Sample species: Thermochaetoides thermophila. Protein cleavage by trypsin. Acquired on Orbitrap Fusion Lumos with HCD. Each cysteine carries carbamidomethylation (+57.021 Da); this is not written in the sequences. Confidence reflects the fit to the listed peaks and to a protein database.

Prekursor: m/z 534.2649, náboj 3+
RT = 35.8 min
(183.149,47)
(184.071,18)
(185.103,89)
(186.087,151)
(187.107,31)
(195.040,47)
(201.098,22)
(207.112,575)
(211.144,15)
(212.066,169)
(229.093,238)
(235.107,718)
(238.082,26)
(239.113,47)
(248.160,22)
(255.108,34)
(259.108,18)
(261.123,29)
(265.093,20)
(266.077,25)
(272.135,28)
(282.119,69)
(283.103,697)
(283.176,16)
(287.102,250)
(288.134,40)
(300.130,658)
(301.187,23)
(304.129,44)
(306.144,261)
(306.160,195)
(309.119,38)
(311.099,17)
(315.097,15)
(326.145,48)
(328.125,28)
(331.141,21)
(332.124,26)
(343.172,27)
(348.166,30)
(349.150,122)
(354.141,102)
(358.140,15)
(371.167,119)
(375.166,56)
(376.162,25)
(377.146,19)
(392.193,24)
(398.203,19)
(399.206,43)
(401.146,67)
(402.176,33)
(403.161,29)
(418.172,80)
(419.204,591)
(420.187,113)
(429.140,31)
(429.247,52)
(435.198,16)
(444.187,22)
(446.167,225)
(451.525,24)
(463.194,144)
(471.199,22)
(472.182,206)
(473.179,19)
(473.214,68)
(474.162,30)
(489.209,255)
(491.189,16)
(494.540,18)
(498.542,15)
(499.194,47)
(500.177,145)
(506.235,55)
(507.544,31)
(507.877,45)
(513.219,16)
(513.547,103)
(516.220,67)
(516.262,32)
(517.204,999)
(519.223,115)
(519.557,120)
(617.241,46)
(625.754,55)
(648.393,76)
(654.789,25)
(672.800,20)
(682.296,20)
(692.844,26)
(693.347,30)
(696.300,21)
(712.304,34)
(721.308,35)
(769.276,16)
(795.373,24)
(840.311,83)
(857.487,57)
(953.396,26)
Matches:
#1 SDAQHDDAILSSLTK (0.90)
Molecular formula: C66H109N19O27
Calculated monoisotopic mass: 1599.7740 Da
Precursor mass error: -0.7 ppm
Bond coverage: 4 of 14
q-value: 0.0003
Measured neutral mass: 1599.773 Da
Assignments:
m/z 840.311: b8
m/z 648.393: y6
m/z 953.396: b9
m/z 248.160: y2
m/z 769.276: b7